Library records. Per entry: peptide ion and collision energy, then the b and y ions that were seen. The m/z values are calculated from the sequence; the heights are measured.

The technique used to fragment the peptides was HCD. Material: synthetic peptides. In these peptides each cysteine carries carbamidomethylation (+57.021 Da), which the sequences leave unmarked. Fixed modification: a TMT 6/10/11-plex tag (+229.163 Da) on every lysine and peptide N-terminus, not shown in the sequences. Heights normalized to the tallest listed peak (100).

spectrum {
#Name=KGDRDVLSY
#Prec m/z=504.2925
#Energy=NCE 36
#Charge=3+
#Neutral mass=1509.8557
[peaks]
(182.081, 93) = y1
(269.113, 64) = y2
(294.218, 7) = b1^2
(380.242, 50) = b3^2
(458.292, 11) = b4^2
(515.806, 100) = b5^2
(565.340, 54) = b6^2
(621.882, 43) = b7^2
(665.398, 21) = b8^2
(752.394, 32) = y6
(759.477, 7) = b3
(924.442, 14) = y8
}

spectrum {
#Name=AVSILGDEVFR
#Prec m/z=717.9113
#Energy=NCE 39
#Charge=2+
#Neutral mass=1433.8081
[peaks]
(175.119, 59) = y1
(301.207, 77) = b1
(322.187, 11) = y2
(400.276, 45) = b2
(421.256, 34) = y3
(487.308, 48) = b3
(550.298, 100) = y4
(600.392, 56) = b4
(713.476, 29) = b5
(722.347, 21) = y6
(770.497, 14) = b6
(835.431, 21) = y7
(885.524, 61) = b7
(948.515, 9) = y8
(1014.567, 45) = b8
(1035.547, 44) = y9
(1113.635, 11) = b9
(1134.615, 30) = y10
(1260.704, 11) = b10
}

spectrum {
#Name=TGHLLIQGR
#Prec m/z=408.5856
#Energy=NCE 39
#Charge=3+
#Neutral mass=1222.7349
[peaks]
(175.119, 21) = y1
(232.140, 13) = y2
(263.153, 56) = b3^2
(319.695, 11) = b4^2
(331.218, 17) = b1
(360.199, 31) = y3
(376.237, 2) = b5^2
(388.239, 100) = b2
(473.283, 56) = y4
(525.298, 89) = b3
(586.367, 44) = y5
(638.382, 6) = b4
(699.451, 9) = y6
}